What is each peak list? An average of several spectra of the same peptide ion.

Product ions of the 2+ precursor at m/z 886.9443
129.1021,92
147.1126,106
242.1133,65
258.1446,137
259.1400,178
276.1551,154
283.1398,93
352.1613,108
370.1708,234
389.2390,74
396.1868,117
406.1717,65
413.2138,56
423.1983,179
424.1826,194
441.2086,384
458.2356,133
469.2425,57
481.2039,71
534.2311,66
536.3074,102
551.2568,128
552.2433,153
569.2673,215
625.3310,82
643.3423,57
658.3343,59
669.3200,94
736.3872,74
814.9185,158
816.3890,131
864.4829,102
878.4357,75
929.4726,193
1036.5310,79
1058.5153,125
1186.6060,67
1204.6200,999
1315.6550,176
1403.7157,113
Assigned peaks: y11 (1204.6200) | b5 (441.2086) | b4 (370.1708) | b6 (569.2673) | b5-NH3 (424.1826) | b5-H2O (423.1983) | y12-NH3 (1315.6550) | y15 2+ (814.9185) | y2 (276.1551) | b6-NH3 (552.2433) | y2-H2O (258.1446) | b6-H2O (551.2568) | y13 (1403.7157) | b4-H2O (352.1613) | y1 (147.1126) | y4 (536.3074) | y7 (864.4829) | int(GPQ) (283.1398) | y1-H2O (129.1021) | y9 (1036.5310) | p-NH3 2+ (878.4357) | y3 (389.2390) | y6 (736.3872) | y11-H2O (1186.6060) | b3 (242.1133) | y12-NH3 2+ (658.3343) | int(PAGDK) (469.2425) | a5 (413.2138)
Sequence: SGPQAQPAGDKAEFIEK
Est. probability: 99%
Also possible: none in contention
Intensity explained: 77%; Bond coverage: 12 of 16; From protein: 6-phosphogluconate dehydrogenase, decarboxylating (gnd, P00350); Position in protein: 304-320; Residues the ladder does not order: S1-G2, P7-A8, G9-D10, A12-E13

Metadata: The sample comes from Escherichia coli. Fragmentation was carried out by HCD.